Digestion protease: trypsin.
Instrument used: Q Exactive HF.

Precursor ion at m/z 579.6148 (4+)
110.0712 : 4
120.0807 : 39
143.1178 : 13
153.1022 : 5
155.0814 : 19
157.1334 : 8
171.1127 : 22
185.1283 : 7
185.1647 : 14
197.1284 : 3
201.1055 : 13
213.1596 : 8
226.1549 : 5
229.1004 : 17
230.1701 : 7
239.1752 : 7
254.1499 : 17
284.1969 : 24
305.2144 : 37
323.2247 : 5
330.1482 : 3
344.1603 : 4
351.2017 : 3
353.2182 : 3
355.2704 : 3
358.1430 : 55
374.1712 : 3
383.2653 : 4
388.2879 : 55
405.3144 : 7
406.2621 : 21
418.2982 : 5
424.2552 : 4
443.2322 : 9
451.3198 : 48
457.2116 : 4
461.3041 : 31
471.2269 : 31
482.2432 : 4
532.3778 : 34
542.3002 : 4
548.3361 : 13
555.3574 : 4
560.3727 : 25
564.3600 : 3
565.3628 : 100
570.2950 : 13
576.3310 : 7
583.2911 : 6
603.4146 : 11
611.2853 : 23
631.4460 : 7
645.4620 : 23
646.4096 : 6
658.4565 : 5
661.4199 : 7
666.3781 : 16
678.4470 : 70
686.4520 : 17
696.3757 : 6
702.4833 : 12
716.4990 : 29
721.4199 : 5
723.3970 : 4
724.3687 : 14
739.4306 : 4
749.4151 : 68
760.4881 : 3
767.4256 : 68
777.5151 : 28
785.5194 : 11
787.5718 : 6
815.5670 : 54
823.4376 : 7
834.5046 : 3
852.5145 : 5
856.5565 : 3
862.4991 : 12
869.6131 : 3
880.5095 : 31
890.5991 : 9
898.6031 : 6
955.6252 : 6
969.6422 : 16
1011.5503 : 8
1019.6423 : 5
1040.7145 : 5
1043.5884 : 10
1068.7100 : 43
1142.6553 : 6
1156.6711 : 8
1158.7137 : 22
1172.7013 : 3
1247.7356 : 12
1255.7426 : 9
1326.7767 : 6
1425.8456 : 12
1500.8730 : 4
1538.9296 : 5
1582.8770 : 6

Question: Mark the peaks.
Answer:
451.32	y1 +K[TMTpro]
565.36	y2 +N
678.45	y3 +L
777.52	y4 +V
890.60	y5 +I
1019.64	y6 +E
1247.74	y8 +PM
1500.87	y11 +PGV
171.11	b2 +VA
284.20	b3 +I
383.27	b4 +V
815.57	b5 +K[TMTpro]
969.64	b7 +PG
1068.71	b8 +V
1425.85	b11 +PME
1538.93	b12 +I
548.34	y2-NH3
661.42	y3-NH3
760.49	y4-NH3
153.10	b2-H2O
143.12	a2
355.27	a4
787.57	a5
1040.71	a8
254.15	internal-PGV
351.20	internal-PGVP
358.14	internal-PME
374.17	internal-MEI
457.21	internal-VPME
471.23	internal-PMEI
482.24	internal-PGVPM
570.30	internal-PMEIV
611.29	internal-PGVPME
645.46	internal-IVK[TMTpro]
686.45	internal-VK[TMTpro]PG
716.50	internal-AIVK[TMTpro]
305.21	tag ion

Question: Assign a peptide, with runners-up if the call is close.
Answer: VAIVK[TMTpro]PGVPMEIVLNK[TMTpro]
Est. probability: 99%

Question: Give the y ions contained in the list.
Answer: y1, y2, y3, y4, y5, y6, y8 and y11.

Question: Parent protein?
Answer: Hypoxia up-regulated protein 1 (Hyou1, Q63617), residues 47 to 62.

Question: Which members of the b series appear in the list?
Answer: b2, b3, b4, b5, b7, b8, b11 and b12.